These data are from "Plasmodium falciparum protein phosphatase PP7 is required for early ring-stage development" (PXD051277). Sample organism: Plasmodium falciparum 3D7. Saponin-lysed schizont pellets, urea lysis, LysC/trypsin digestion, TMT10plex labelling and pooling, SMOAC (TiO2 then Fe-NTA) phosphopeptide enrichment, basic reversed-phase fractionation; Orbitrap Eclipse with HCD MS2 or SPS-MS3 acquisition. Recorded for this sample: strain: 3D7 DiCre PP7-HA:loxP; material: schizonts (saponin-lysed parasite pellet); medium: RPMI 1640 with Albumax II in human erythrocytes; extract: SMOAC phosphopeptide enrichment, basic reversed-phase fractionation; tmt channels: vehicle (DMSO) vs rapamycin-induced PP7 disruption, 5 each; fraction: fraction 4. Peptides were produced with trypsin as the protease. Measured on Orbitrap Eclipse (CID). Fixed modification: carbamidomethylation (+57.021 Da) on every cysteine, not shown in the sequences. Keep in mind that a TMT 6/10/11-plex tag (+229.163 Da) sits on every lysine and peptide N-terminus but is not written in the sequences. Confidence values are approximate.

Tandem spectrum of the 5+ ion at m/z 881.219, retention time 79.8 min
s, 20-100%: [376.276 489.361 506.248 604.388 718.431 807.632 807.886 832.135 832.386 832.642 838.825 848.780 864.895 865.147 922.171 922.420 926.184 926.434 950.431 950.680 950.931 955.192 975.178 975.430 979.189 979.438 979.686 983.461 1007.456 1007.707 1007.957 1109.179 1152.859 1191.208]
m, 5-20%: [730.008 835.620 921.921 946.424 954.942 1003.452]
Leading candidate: RES[+79.9663]NLS[+79.9663]DKS[+79.9663]DKPNINEQNNDVMNNNDLK
Assignment confidence: 65%
Other contenders: other [35%]
Annotated peaks: 376.276 y1 | 489.361 y2 | 604.388 y3 | 718.431 y4 | 730.008 b11(3+) | 1109.179 b21(3+) | 1152.859 b22(3+)